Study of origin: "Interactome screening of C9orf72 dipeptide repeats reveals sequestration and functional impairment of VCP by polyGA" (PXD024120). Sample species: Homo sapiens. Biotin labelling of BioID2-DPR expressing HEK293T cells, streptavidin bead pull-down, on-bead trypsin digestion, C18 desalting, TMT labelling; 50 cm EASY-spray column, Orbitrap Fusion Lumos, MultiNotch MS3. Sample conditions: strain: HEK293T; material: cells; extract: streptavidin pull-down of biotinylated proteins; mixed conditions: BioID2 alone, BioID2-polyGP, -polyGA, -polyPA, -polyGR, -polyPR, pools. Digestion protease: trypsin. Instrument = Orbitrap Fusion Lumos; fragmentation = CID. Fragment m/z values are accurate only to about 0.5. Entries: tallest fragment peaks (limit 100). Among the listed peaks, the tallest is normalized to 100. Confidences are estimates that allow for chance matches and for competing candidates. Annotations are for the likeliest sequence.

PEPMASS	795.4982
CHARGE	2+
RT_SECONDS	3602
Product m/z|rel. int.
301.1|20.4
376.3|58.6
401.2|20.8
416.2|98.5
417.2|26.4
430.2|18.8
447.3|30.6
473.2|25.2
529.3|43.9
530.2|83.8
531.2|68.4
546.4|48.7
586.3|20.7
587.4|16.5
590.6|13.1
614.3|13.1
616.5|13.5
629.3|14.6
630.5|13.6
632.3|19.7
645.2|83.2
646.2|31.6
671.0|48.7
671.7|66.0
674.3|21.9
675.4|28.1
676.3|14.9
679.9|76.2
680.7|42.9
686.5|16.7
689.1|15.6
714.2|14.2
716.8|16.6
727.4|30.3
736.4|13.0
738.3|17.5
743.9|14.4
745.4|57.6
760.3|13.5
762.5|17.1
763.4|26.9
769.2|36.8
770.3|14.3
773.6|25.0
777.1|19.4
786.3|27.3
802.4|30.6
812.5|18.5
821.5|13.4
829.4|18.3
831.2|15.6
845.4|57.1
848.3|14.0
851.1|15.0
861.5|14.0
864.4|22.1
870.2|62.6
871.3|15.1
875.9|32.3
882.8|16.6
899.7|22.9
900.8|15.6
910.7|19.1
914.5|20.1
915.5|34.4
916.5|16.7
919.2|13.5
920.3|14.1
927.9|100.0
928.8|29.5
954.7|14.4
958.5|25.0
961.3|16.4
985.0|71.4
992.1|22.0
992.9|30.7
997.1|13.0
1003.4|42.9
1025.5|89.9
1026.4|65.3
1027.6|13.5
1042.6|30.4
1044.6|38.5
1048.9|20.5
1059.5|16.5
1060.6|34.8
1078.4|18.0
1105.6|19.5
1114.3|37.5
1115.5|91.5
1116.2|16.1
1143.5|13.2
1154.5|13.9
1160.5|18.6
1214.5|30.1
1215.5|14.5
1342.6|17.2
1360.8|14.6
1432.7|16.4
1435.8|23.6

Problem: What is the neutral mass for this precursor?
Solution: Take the m/z, subtract 1.00728, multiply what remains by 2, and you get 1588.982 Da.

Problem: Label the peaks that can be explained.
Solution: 376.3 y1 | 430.2 b2 | 447.3 y2 | 530.2 y8^2 | 546.4 y3 | 614.3 b4-H2O | 632.3 b4 | 675.4 y4 | 676.3 y4 M+1 | 727.4 b5-H2O | 745.4 b5 | 786.3 precursor-H2O^2 | 802.4 b6 | 845.4 y6 | 915.5 b7 | 916.5 b7 M+1 | 958.5 y7 | 1044.6 b8 | 1059.5 y8 | 1143.5 b9 | 1160.5 y9 | 1214.5 b10 | 1215.5 b10 M+1

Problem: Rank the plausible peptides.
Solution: [+229.1629]-SLTTLGLEVAK[+229.1629], probability 99%

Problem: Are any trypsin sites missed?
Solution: Zero.

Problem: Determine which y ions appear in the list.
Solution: y1, y2, y3, y4, y6, y7, y8 and y9.

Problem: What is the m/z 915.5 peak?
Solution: The ion at m/z 915.5 is b7, corresponding to the first 7 residues (SLTTLGL), charge 1+.

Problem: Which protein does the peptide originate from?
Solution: Lamina-associated polypeptide 2, isoform alpha (TMPO, P42166), residues 468 to 478.